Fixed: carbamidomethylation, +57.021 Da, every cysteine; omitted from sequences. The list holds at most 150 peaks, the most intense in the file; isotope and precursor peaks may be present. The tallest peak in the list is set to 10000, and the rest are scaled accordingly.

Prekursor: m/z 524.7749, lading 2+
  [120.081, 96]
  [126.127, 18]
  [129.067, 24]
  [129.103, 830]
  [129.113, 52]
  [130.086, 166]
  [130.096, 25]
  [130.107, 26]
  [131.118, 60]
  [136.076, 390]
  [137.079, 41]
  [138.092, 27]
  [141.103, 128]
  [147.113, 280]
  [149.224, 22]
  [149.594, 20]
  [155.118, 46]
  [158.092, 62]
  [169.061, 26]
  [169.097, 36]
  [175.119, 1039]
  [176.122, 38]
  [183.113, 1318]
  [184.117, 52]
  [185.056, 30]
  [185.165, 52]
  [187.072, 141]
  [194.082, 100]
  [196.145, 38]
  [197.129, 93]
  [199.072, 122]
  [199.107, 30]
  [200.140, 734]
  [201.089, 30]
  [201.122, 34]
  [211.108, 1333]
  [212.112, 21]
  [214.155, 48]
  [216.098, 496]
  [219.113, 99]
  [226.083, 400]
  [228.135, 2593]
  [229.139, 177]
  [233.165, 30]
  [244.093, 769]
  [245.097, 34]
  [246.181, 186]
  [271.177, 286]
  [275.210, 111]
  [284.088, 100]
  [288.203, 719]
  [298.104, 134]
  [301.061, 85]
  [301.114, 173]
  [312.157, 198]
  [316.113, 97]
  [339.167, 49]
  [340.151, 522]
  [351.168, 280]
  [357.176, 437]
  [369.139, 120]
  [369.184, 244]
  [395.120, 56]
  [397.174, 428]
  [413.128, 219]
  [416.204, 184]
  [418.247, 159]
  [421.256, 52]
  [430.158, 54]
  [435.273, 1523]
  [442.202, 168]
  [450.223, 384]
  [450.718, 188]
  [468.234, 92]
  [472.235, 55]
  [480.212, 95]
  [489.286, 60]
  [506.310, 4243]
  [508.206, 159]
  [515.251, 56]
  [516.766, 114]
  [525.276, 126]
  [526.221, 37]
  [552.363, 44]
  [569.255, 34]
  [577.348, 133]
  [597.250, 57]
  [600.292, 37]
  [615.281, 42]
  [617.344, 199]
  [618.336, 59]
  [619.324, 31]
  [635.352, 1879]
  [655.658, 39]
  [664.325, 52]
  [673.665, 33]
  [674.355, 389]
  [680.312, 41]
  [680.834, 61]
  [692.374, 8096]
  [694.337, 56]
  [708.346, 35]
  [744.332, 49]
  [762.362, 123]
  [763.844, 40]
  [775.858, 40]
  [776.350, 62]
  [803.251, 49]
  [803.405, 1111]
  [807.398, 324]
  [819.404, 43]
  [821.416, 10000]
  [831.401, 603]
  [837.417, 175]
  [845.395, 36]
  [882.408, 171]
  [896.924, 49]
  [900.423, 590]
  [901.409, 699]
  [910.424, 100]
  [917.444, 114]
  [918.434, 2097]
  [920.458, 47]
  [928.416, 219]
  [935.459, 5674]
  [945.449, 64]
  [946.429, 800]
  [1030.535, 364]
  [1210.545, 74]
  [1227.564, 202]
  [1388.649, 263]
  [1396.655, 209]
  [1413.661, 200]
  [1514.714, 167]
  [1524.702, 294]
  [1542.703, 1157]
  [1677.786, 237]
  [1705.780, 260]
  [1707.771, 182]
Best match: LNEGEAFLR (prob. 0.99)
Modified residues: none; Molecular formula: C46H73N13O15; Explained intensity: 74%; Backbone bonds with an ion: 8 of 8; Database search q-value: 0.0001; Measured neutral mass: 1047.535 Da
Assigned peaks:
- 175.119: y1
- 288.203: y2
- 435.273: y3
- 506.310: y4
- 635.352: y5
- 692.374: y6
- 821.416: y7
- 935.459: y8
- 468.234: y8++
- 228.135: b2
- 357.176: b3
- 158.092: y1-NH3
- 271.177: y2-NH3
- 418.247: y3-NH3
- 489.286: y4-NH3
- 617.344: y5-H2O
- 803.405: y7-H2O
- 917.444: y8-H2O
- 918.434: y8-NH3
- 211.108: b2-NH3
- 339.167: b3-H2O
- 340.151: b3-NH3
- 397.174: b4-NH3
- 597.250: b6-NH3
- 200.140: a2
- 169.061: internal-EG-H2O
- 187.072: internal-EG
- 201.089: internal-EA
- 216.098: internal-NE-CO
- 219.113: internal-AF
- 226.083: internal-NE-H2O
- 244.093: internal-NE
- 298.104: internal-EGE-H2O
- 301.114: internal-NEG
- 316.113: internal-EGE
- 430.158: internal-NEGE
- 120.081: imm(F)
- 129.113: imm(R)
- 176.122: y1 M+1
- 212.112: b2-NH3 M+1
- 229.139: b2 M+1
- 245.097: internal-NE M+1

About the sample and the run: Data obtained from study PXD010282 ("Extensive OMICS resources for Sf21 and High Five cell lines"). Species in the dataset: Spodoptera frugiperda and Trichoplusia ni. Conditions of this sample: strain: High Five; material: cells; extract: tryptic peptides, high pH reversed-phase prefractionated; method: MaxQuant Andromeda peak list, HCD FTMS. Peptides were produced with trypsin as the protease. Processing: isotope clusters collapsed and converted to charge 1; other peaks left as measured.